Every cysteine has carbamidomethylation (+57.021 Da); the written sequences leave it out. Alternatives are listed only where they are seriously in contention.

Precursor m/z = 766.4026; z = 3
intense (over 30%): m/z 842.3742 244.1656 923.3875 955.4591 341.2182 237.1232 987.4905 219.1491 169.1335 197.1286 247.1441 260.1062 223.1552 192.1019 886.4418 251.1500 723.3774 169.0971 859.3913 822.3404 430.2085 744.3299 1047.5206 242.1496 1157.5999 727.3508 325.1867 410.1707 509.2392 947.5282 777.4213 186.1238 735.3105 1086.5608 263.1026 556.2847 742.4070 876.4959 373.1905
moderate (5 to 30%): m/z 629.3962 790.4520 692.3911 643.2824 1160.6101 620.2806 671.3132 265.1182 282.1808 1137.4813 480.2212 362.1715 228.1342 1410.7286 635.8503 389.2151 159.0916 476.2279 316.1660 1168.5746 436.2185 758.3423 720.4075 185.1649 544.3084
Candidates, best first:
1. YTPVQQGPLGVAVTYGGDHIPK - probable
Error: +0.3 ppm | Neutral mass: 2296.186 Da | Order not shown by the fragments: Y1-T2, V4-V11, G16-I20, P21-K22
Fragment matches: 237.1232 a2, 244.1656 y2, 265.1182 b2, 362.1715 b3, 723.3774 y7, 886.4418 y8, 987.4905 y9, 1086.5608 y10, 1157.5999 y11

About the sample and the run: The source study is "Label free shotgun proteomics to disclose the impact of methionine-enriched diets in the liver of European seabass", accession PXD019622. Source species: Dicentrarchus labrax. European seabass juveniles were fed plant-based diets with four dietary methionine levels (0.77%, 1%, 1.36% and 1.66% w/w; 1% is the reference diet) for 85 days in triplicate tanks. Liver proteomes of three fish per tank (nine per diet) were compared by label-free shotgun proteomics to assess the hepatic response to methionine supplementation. The sample: material: liver; time: 85 days of feeding. Digestion enzyme: trypsin. Spectra were acquired on Q Exactive.